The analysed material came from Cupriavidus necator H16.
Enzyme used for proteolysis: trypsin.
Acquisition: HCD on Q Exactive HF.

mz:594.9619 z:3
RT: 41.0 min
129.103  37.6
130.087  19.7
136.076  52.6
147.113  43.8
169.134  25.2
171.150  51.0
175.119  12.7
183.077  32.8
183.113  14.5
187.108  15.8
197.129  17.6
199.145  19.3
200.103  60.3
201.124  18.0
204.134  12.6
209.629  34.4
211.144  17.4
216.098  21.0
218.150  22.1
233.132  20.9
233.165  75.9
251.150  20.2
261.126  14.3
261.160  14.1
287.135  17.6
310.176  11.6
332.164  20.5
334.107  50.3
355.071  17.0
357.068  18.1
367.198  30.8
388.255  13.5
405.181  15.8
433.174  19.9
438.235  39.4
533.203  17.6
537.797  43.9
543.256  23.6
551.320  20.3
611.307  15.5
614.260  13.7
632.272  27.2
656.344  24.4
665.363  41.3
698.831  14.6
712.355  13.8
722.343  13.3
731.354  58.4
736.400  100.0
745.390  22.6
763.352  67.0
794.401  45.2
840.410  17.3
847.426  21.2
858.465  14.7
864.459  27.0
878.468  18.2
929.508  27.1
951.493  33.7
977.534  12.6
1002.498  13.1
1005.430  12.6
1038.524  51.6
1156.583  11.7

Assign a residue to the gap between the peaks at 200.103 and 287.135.
Gap: 87.032 | Match: serine (S) | Residue mass: 87.032

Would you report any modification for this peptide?
Nope.

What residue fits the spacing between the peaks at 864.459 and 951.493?
With a residue mass of 87.032, serine (S) matches the gap of 87.034.

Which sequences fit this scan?
1. AQSMDVLSSQANIAGYK | 0.99

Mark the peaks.
y1-H2O (129.103), y1-NH3 (130.087), imm. Y (136.076), y1 (147.113), b2-NH3 (183.077), b2 (200.103), b3 (287.135), y2 (310.176), internal-SMD (334.107), y3 (367.198), internal-SMDV (433.174), y4 (438.235), b5 (533.203), y5 (551.320), b6-H2O (614.260), b6 (632.272), y6 (665.363), y7 (736.400), y8-NH3 (847.426), y8 (864.459), y9 (951.493), y10 (1038.524)

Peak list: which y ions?
y1, y2, y3, y4, y5, y6, y7, y8, y9 and y10.

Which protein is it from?
NAD(P) transhydrogenase subunit alpha part 1 (pntAa3, Q0K718), residues 123 to 139 (not unique: other genes encoding it, 2).

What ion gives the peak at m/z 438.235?
Ion y4 is the peak at m/z 438.235: the last 4 residues (AGYK), charge 1+.

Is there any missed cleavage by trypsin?
Missed sites: 0.